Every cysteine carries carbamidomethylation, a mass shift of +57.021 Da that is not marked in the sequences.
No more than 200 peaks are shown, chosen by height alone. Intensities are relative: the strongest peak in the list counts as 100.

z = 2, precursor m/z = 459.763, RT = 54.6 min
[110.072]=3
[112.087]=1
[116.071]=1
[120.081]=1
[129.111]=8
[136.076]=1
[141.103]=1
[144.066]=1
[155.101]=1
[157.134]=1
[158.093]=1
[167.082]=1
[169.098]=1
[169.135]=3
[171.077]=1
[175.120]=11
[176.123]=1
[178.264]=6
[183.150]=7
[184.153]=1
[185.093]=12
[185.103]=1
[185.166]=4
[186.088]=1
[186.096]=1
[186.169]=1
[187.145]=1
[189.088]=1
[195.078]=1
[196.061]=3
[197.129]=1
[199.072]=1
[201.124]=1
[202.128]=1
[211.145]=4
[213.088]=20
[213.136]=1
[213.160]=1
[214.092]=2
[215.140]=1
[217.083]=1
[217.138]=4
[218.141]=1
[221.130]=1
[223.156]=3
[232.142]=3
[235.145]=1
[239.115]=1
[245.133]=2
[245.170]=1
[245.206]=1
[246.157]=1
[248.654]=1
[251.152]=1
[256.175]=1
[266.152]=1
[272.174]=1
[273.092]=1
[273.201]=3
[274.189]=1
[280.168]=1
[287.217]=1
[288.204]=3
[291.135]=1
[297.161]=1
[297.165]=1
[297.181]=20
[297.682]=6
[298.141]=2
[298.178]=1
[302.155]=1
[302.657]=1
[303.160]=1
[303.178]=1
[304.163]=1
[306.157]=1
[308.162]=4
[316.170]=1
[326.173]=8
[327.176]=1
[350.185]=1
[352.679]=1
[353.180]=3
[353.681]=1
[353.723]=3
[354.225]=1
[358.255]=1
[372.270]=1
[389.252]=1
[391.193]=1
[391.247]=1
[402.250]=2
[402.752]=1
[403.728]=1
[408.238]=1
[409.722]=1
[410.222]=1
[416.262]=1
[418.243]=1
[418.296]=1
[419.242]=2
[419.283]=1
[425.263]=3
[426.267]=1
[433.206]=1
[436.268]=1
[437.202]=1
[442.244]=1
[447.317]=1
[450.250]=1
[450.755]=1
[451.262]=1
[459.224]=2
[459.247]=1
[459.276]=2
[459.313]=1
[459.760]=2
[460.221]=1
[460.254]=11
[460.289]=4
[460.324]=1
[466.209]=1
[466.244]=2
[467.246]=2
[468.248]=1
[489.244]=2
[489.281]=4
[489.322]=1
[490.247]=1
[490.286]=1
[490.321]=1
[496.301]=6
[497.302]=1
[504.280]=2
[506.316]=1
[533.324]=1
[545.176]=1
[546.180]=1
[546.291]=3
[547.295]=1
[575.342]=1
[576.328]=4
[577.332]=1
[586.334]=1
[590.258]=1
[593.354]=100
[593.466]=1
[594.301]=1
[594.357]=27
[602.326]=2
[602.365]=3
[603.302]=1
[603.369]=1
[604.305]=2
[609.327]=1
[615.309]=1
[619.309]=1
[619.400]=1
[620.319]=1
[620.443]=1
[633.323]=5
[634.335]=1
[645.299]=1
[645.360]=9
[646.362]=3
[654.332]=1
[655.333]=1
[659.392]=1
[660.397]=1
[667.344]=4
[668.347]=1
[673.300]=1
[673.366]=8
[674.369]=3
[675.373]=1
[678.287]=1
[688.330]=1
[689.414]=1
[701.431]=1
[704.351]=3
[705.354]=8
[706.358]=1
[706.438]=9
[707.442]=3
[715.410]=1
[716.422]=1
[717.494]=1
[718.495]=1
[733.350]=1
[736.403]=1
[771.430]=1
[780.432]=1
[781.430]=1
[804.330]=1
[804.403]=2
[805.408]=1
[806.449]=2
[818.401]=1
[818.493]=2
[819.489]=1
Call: DPLPAHLR
Assignment confidence: 0.99
Formula: C41H67N13O11 | Matched intensity: 57% | Bond coverage: 7 of 7 | Protein: Riboflavin biosynthesis protein (ribF, Q2KBZ4) | Protein positions: 11-18 | Organism: Rhizobium etli | Residues the ladder does not order: none
Labelled peaks:
110.072: Imm-H
112.087: Imm-R-NH3
141.103: PA-CO internal
158.093: y1-NH3
169.098: PA internal
175.120: y1
176.123: y1 M+1
183.150: PL-CO internal
184.153: PL-CO internal M+1
185.093: a2
195.078: b2-H2O
211.145: PL internal
213.088: b2
214.092: b2 M+1
223.156: HL-CO internal
248.654: y4++
251.152: HL internal
288.204: y2
297.181: y5++
297.682: y5++ M+1
298.178: a3
306.157: PAH internal
308.162: b3-H2O
326.173: b3
327.176: b3 M+1
353.723: y6++
354.225: y6++ M+1
402.250: y7++
402.752: y7++ M+1
408.238: y3-NH3
419.242: LPAH internal
425.263: y3
426.267: y3 M+1
450.755: prec-H2O++
459.760: prec++
496.301: y4
497.302: y4 M+1
576.328: y5-NH3
577.332: y5-NH3 M+1
593.354: y5
594.357: y5 M+1
689.414: y6-NH3
706.438: y6
707.442: y6 M+1

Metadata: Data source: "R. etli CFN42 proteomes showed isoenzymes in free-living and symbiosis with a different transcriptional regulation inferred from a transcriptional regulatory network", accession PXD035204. Sampled organism(s): Rhizobium etli CFN 42. The sample: strain: CFN42; material: bacteroids from root nodules; setting: symbiosis with Phaseolus vulgaris; time: 18 days post-inoculation. Peptides were generated by digestion with trypsin. The measurements used LTQ as the mass spectrometer and HCD for fragmentation.